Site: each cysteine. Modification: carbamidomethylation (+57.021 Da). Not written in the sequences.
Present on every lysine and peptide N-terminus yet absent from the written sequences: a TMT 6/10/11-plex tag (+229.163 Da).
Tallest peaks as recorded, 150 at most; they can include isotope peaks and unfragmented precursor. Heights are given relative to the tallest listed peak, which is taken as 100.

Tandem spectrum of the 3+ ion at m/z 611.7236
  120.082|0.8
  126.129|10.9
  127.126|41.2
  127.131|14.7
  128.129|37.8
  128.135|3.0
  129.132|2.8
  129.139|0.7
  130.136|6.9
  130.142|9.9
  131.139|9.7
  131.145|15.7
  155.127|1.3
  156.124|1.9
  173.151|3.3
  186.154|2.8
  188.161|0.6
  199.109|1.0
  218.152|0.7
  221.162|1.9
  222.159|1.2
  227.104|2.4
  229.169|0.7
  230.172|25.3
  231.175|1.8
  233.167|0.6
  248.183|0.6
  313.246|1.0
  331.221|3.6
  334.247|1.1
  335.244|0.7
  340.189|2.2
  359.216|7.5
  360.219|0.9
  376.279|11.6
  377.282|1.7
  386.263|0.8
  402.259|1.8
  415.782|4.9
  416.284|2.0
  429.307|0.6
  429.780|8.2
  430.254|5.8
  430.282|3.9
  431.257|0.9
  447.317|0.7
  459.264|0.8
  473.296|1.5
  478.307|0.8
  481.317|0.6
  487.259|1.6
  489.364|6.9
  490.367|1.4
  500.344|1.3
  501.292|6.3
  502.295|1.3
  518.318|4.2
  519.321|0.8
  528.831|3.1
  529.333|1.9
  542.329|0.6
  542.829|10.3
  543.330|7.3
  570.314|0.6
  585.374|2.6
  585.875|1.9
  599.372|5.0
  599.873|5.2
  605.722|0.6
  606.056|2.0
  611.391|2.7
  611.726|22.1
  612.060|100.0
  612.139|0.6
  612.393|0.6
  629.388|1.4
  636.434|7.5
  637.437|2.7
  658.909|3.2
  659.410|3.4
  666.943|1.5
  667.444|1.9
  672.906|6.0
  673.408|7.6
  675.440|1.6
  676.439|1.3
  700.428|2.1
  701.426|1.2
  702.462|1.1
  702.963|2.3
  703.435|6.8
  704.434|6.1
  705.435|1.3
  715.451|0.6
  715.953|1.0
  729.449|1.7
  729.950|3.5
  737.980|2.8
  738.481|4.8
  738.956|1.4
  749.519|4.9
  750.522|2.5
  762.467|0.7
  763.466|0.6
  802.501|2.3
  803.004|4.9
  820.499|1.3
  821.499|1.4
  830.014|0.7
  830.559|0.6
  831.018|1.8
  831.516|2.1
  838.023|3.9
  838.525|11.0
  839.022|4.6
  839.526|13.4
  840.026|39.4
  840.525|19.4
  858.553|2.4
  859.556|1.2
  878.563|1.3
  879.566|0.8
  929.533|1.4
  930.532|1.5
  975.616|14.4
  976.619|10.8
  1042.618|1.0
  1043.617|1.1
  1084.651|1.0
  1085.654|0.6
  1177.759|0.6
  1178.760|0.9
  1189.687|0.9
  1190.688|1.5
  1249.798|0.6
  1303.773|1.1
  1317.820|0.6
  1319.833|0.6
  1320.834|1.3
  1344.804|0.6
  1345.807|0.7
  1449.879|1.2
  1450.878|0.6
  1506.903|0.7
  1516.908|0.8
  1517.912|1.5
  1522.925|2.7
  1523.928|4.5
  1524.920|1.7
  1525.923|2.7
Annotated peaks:
Imm-F: 120.08
reporter ion: 126.13
reporter ion: 127.13
reporter ion: 127.13
reporter ion: 128.13
reporter ion: 128.14
reporter ion: 129.13
reporter ion: 129.14
reporter ion: 130.14
reporter ion: 130.14
reporter ion: 131.14
reporter ion: 131.15
whole tag: 230.17
whole tag M+1: 231.18
a1: 331.22
internal PEL: 340.19
b1: 359.22
b1 M+1: 360.22
y1: 376.28
y1 M+1: 377.28
a2: 402.26
b4++: 429.78
b2: 430.25
b4++ M+1: 430.28
b2 M+1: 431.26
a3: 473.30
b5++: 478.31
internal PELF: 487.26
y2: 489.36
y2 M+1: 490.37
internal AAK: 500.34
b3: 501.29
b3 M+1: 502.30
b6++: 542.83
b6++ M+1: 543.33
b7++: 599.37
b7++ M+1: 599.87
precursor-H2O+++: 605.72
precursor-NH3+++: 606.06
precursor+++: 611.73
y3: 636.43
y3 M+1: 637.44
y7++: 666.94
y7++ M+1: 667.44
b8++: 672.91
b8++ M+1: 673.41
y8++: 702.46
b9++: 729.45
y9++: 737.98
y9++ M+1: 738.48
y4: 749.52
y4 M+1: 750.52
a4: 830.56
b4: 858.55
b4 M+1: 859.56
y5: 878.56
y5 M+1: 879.57
y6: 975.62
y6 M+1: 976.62
b6: 1084.65
b6 M+1: 1085.65
b8: 1344.80
b8 M+1: 1345.81
Best candidate: EAAKPELFIK
Assignment confidence: confident
Lower-ranked matches: none found
Modifications: only the fixed ones
Formula: C78[13C]12H148N15[15N]3O21
Error: +6.0 ppm
Share of listed intensity explained: 54%
Bond coverage: 9 of 9
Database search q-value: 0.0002
Source protein: Uncharacterized protein (Dhaf_0247, B8G0P6)
Organism: Desulfitobacterium hafniense
Observed mass: 1832.149 Da
Residues the ladder does not order: none

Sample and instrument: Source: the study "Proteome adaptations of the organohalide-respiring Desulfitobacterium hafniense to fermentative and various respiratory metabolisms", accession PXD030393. Sample origin: Desulfitobacterium hafniense DCB-2. Experimental condition: strain: DCB-2; material: cells; extract: OFF-Gel peptide fraction; fraction: 07. The proteins underwent trypsin digestion. Acquired on Orbitrap Fusion Lumos with HCD.